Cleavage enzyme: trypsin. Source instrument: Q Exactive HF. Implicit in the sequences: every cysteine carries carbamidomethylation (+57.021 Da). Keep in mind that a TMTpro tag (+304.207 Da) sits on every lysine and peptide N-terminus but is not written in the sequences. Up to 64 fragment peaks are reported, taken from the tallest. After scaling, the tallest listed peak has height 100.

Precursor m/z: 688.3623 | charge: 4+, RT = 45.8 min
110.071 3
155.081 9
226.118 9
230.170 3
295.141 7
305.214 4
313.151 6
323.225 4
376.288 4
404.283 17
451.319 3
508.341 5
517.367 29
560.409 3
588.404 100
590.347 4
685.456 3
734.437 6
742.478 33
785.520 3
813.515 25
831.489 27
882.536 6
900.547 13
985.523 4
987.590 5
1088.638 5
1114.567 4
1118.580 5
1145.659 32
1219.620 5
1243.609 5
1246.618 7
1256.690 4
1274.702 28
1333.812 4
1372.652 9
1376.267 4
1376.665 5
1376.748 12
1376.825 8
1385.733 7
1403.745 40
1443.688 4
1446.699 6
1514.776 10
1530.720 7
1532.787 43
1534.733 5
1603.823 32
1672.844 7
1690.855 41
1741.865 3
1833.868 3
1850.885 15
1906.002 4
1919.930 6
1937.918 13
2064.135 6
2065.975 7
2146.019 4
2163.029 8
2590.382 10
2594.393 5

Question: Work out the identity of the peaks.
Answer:
588.404: b3
1532.787: y11
1690.855: y13
1403.745: y10
742.478: b5
1145.659: y8
1603.823: y12
517.367: b2
1274.702: y9
831.489: y5
813.515: b6
404.283: b1
1850.885: y14
1937.918: y15
900.547: b7
1514.776: y11-H2O
155.081: internal PG
226.118: internal APG
2163.029: y18
1672.844: y13-H2O
1385.733: y10-H2O
2065.975: y17
882.536: b7-H2O
1919.930: b16
313.151: internal PGAS
734.437: y4
508.341: y2
1088.638: y7
987.590: y6
376.288: a1
305.214: whole tag
2146.019: y18-NH3
1256.690: y9-H2O
560.409: a3
785.520: a6
451.319: y1
685.456: b4
1833.868: y14-NH3

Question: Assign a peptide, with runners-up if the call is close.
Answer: VLAPGASCSAEEEGTRPPEGK, 99%

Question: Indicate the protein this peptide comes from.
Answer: Rab11 family-interacting protein 5 (Rab11fip5, A0A0G2K1W1), residues 411 to 431.

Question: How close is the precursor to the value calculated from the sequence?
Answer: theoretical_mz=688.3623; error=0.0 ppm.

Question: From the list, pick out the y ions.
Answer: y1, y2, y4, y5, y6, y7, y8, y9, y10, y11, y12, y13, y14, y15, y17 and y18.

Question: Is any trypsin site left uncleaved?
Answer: None present.